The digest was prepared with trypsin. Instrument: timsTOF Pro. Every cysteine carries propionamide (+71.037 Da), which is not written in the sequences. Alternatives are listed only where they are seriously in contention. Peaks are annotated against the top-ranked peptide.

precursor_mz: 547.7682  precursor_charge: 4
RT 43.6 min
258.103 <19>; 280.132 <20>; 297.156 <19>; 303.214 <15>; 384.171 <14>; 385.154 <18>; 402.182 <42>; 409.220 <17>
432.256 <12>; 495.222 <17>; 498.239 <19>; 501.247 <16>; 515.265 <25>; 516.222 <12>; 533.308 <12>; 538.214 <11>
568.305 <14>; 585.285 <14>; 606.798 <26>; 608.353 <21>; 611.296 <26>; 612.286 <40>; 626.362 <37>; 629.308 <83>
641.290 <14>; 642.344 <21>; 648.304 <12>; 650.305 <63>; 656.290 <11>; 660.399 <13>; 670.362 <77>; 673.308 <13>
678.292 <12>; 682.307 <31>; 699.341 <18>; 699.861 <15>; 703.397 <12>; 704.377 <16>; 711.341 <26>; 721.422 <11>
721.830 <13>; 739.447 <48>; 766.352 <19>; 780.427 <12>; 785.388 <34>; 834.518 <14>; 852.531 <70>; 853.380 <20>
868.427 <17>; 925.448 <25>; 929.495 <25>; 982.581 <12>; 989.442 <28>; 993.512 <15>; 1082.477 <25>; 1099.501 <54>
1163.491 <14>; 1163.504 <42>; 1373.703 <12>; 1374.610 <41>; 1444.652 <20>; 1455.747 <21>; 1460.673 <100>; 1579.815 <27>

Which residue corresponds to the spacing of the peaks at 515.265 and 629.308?
Between the peaks lies a gap of 114.043, matching asparagine (N), for which the residue mass is 114.043.

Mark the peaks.
303.214 [y2 +KR] | 432.256 [y3 +E] | 533.308 [y4 +T] | 670.362 [y5 +H] | 785.388 [y6 +D] | 989.442 [y8 +GM(ox)] | 495.222 [y8++] | 1163.491 [y9 +C] | 682.307 [y11++ +SL] | 1460.673 [y12 +P] | 402.182 [b3 +QCV] | 515.265 [b4 +I] | 629.308 [b5 +N] | 868.427 [y7-CH4SO] | 925.448 [y8-CH4SO] | 1099.501 [y9-CH4SO] | 650.305 [y11-CH4SO++] | 673.308 [y11-H2O++] | 721.830 [y12-H2O++] | 384.171 [b3-H2O] | 385.154 [b3-NH3] | 498.239 [b4-NH3] | 611.296 [b5-H2O] | 612.286 [b5-NH3] | 711.341 [b6-NH3] | 501.247 [internal CVIN]

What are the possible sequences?
  QCVINVPSLCGM(ox)DHTEKR	near certain

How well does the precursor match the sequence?
The computed m/z is 547.7631; the error is therefore +9.2 ppm.

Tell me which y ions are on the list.
y2, y3, y4, y5, y6, y8, y9, y11 and y12.

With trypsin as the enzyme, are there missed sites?
The sequence shows 1: after K17.

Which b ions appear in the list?
b3, b4 and b5.